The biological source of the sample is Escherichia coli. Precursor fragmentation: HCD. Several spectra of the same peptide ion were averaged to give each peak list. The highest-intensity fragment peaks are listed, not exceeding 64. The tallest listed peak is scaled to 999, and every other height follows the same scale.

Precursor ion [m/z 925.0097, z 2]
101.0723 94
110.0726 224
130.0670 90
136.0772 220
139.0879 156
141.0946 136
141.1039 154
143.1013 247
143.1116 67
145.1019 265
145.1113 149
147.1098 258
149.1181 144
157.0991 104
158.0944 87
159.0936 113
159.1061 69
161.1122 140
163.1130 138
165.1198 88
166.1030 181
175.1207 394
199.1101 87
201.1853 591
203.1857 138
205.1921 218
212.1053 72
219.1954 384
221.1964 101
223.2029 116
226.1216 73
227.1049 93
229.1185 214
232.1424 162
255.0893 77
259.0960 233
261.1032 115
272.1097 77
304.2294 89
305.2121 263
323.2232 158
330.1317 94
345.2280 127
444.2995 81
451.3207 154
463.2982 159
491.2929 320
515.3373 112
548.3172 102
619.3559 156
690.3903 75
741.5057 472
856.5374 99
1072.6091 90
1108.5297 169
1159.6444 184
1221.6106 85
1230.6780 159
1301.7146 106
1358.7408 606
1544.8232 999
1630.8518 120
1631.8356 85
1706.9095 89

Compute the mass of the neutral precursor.
1848.005 Da. Working: subtract the proton mass 1.00728 from the m/z, then multiply by 2.

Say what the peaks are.
* 158.0944 = y1-17
* 159.0936 = immonium W
* 175.1207 = y1
* 232.1424 = y2
* 305.2121 = intact tag
* 345.2280 = y3
* 444.2995 = y4
* 463.2982 = a1
* 491.2929 = b1
* 515.3373 = y5
* 548.3172 = b2
* 619.3559 = b3
* 690.3903 = b4
* 741.5057 = y7
* 856.5374 = y8
* 1072.6091 = y10
* 1108.5297 = b8
* 1159.6444 = y11
* 1221.6106 = b9
* 1230.6780 = y12
* 1301.7146 = y13
* 1358.7408 = y14

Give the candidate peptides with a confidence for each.
(itraq8)-WGAASSEDLLAVIGR (confidence 99%)